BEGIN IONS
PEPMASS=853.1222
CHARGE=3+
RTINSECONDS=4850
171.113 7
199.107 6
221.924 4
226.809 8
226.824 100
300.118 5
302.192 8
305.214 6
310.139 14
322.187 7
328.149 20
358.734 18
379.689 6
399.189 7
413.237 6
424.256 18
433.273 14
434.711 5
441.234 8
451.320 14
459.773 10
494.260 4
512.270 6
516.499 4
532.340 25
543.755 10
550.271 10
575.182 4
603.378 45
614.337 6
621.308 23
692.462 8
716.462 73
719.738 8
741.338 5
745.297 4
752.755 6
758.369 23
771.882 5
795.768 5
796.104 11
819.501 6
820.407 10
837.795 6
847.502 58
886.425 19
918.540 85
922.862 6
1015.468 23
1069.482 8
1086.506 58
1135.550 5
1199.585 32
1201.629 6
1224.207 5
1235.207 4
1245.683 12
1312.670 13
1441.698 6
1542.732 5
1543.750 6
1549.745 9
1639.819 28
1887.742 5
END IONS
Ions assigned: {"322.19": "y2+", "550.27": "y4+", "621.31": "y5+", "758.37": "y6+", "379.69": "y6++", "886.43": "y7+", "1015.47": "y8+", "1086.51": "y9+", "543.76": "y9++", "1199.59": "y10+", "1312.67": "y11+", "771.88": "y13++", "1639.82": "y14+", "820.41": "y14++", "433.27": "b1+", "532.34": "b2+", "603.38": "b3+", "716.46": "b4+", "847.50": "b5+", "918.54": "b6+", "1245.68": "b9+", "741.34": "y6-NH3+", "1069.48": "y9-NH3+", "171.11": "int(VA)", "199.11": "int(PT)", "310.14": "int(PTE-H2O)", "328.15": "int(PTE)", "399.19": "int(APTE)", "441.23": "int(PTEL)", "305.21": "tag ion"}
Candidate: [TMTpro]-QVALMAPTELLAEQHANNFR (99%)
Elemental formula: C106[13C]7H182N30[15N]2O33S; Share of listed intensity explained: 67%; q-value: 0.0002

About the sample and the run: Protease for the digest: trypsin. Data acquired on Orbitrap Fusion Lumos.